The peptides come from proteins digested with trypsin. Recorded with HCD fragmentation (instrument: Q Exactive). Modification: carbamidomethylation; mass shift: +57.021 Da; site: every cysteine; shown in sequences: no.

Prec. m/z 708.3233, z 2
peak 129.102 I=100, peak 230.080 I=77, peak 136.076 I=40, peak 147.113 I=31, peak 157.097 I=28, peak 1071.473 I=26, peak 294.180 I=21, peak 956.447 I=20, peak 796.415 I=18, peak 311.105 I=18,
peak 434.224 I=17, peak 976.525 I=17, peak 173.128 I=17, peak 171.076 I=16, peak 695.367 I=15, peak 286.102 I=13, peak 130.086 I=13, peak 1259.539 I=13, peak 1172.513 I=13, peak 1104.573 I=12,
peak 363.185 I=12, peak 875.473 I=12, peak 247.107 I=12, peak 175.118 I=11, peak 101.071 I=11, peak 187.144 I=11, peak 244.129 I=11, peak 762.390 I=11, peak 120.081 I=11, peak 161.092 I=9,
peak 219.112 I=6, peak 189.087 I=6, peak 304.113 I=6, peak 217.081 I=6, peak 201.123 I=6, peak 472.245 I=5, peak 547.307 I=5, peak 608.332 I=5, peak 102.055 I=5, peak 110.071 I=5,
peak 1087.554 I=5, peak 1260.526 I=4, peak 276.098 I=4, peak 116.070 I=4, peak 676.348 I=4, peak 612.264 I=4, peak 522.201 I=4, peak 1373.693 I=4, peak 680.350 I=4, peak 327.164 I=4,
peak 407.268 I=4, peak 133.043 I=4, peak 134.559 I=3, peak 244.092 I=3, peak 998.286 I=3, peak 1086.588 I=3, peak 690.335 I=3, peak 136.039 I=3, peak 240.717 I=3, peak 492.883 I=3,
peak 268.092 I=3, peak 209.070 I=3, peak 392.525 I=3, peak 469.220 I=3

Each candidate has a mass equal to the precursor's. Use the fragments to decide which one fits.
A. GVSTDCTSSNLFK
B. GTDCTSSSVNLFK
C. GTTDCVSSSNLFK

A, sequence GVSTDCTSSNLFK.

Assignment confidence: 90%
Peak labels: {"120.081": "Imm-F", "129.102": "a2", "130.086": "y1-NH3", "133.043": "Imm-C(cam)", "147.113": "y1", "157.097": "b2", "161.092": "internal ST-CO", "171.076": "internal ST-H2O", "189.087": "internal ST", "217.081": "internal TD", "244.129": "b3", "286.102": "internal STD-H2O", "294.180": "y2", "304.113": "internal STD", "327.164": "b4-H2O", "407.268": "y3", "608.332": "y5", "695.367": "y6", "796.415": "y7", "956.447": "y8", "1071.473": "y9", "1172.513": "y10", "1259.539": "y11"}
Likely interfering peptide: YM(ox)QTLSQIASEK [z=2] - b2 311.105, y3 363.185, y4 434.224, y5 547.307, y9 976.525